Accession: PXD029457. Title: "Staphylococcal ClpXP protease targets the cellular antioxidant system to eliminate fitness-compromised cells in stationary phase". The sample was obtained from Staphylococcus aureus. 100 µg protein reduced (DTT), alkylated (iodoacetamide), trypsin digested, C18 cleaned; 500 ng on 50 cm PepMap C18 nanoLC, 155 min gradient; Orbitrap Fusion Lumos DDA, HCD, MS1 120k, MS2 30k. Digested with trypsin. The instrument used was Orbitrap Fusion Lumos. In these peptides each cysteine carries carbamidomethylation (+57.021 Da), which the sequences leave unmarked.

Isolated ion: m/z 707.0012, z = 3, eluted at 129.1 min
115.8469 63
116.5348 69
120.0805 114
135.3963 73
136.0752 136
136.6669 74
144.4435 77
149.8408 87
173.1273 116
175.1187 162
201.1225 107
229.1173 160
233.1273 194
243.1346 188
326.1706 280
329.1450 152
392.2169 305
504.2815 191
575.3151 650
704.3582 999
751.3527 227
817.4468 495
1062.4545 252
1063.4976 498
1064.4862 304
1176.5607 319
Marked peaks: 173.1273 = internal SL-CO, 175.1187 = y1, 201.1225 = internal SL, 229.1173 = internal DL, 243.1346 = internal EI, 329.1450 = b3, 504.2815 = y4, 575.3151 = y5, 704.3582 = y6, 817.4468 = y7, 1063.4976 = y9
Likeliest peptide: NDVDLQEEIDMLEASLER - fairly confident, 90%
Explained intensity: 59%
Backbone bonds with an ion: 7 of 17
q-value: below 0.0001
Order taken from the database: N1-V3, D4-I9, D10-M11, S15-E17